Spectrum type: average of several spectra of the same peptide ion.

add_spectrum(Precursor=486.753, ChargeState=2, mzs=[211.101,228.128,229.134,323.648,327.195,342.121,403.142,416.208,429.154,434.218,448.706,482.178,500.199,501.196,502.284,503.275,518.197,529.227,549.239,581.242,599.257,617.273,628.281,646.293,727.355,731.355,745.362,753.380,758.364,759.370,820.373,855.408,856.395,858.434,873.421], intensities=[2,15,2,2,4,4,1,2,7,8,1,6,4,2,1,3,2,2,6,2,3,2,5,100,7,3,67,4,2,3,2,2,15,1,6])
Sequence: VQVPDESAK
Reliability: almost certain, 99%
Molecular formula: C41H69N11O16
Calculated monoisotopic mass: 971.4924 Da
Explained intensity: 86%
Bonds covered: 5 of 8
Residues whose order the peaks leave open: E6-K9
What each peak is:
646.29 y6
745.36 y7
856.40 y8-NH3
228.13 b2
434.22 y4
429.15 int PDES
727.36 y7-H2O
549.24 y5
873.42 y8
628.28 y6-H2O
342.12 int PDE
327.20 b3
416.21 y4-H2O
229.13 b2 iso1
211.10 b2-NH3
855.41 y8-H2O
323.65 y6^2
403.14 int DESA

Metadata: Species: Zea mays. Frag. method: CID.